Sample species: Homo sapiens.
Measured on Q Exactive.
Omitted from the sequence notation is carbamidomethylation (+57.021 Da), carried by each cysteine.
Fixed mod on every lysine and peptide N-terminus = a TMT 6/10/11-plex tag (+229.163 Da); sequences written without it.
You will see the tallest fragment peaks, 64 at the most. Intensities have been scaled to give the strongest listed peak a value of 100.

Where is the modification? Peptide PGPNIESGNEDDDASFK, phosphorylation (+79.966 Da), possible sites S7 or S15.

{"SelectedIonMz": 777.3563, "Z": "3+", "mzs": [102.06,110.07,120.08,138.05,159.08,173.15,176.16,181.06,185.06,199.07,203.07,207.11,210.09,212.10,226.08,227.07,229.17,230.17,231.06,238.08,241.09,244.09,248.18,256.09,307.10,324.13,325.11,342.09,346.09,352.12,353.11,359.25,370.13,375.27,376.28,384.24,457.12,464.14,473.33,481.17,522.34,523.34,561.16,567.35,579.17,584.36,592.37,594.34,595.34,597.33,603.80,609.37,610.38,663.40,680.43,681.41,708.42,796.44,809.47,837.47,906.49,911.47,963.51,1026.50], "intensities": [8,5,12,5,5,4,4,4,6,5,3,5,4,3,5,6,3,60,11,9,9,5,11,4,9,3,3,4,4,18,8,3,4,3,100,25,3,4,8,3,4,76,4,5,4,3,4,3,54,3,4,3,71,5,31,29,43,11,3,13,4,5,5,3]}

It sits on S7: PGPNIES[Phospho]GNEDDDASFK. When tested against y3 at 610.38, y4 at 681.41 and y5 at 796.44, the placement at S7 holds and the placement at S15 does not.

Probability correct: 99%
Assigned peaks:
102.06	immonium E
120.08	immonium F
159.08	internal AS
203.07	internal DD-CO
212.10	internal PN
226.08	internal NE-H2O
230.17	whole tag
231.06	internal DD
244.09	internal NE
346.09	internal DDD
359.25	y1-NH3
376.28	y1
384.24	b2
523.34	y2
567.35	a4
592.37	y3-H2O
595.34	b4
610.38	y3
663.40	y4-H2O
680.43	a5
681.41	y4
708.42	b5
796.44	y5
809.47	a6
837.47	b6
906.49	b7-H3PO4
911.47	y6
963.51	b8-H3PO4
1026.50	y7